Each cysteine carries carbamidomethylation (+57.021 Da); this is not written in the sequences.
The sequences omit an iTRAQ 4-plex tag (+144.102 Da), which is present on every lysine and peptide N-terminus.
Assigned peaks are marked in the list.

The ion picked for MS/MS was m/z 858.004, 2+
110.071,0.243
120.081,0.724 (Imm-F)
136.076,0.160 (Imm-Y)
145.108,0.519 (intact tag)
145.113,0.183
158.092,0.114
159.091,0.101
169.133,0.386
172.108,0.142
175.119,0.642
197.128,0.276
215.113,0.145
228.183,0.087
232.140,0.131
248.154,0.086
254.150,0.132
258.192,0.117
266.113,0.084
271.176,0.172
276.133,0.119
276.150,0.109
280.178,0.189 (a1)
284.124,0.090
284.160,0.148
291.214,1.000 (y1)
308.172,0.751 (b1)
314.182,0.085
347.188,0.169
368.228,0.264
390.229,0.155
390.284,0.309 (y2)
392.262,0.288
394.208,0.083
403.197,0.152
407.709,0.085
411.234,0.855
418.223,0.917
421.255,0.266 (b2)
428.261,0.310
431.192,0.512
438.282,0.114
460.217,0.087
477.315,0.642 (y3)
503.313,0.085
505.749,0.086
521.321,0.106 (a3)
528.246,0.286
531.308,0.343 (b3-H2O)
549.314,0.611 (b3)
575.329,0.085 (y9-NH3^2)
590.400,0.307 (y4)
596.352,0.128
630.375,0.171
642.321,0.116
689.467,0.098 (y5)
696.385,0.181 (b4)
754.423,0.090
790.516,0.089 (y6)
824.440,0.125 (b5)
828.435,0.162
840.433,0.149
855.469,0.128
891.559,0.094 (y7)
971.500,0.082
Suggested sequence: YIQFQTTVISVK (almost certain)
Chemical formula: C75[13C]6H131N17[15N]2O21; Calculated monoisotopic mass: 1713.9909 Da; Bond coverage: 11 of 11; Source protein: Dimethylaniline monooxygenase [N-oxide-forming] 2 (Fmo2, Q8K2I3); Neutral mass: 1713.993 Da; Residues whose order the peaks leave open: none

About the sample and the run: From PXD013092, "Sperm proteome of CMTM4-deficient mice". Sample source (organism): Mus musculus. Experimental condition: material: sperm; itraq mix: Cmtm4 knockout and wild type. The proteins had been digested by trypsin. Instrument = Q Exactive.